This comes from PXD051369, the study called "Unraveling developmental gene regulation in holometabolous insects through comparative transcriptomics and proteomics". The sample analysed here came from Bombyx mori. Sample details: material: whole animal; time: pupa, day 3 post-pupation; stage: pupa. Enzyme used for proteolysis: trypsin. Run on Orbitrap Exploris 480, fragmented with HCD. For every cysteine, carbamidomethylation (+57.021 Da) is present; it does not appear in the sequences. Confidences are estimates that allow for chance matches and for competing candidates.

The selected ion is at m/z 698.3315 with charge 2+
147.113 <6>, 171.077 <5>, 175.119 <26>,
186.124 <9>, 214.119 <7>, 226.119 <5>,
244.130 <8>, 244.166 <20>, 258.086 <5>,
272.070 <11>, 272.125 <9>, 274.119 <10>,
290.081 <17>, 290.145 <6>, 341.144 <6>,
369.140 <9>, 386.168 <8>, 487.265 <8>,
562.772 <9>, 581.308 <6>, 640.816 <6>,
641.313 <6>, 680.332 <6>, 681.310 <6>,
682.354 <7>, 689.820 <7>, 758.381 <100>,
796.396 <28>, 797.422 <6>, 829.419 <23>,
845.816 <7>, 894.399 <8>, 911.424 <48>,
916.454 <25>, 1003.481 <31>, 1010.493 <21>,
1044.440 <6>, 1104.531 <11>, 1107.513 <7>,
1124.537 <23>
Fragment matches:
ion	m/z
y1 +R	175.119
y2 +D	290.145
y4 +YK	581.308
y5 +T	682.354
y6 +N	796.396
y7 +D	911.424
y8 +V	1010.493
y9 +N	1124.537
y9++	562.772
y11++ +GV	640.816
b3 +DGV	272.125
b4 +N	386.168
y7-NH3	894.399
y9-NH3	1107.513
b4-NH3	369.140
a3	244.130
precursor-NH3++	689.820
int. VN-CO	186.124
int. VN	214.119
y11++ isotope	641.313
Interpretation: DGVNVDNTYKDR
Probability correct: 99%
Alternatives: none found
Formula: C57H90N18O23 | Monoisotopic mass: 1394.6426 Da | Explained intensity: 45% | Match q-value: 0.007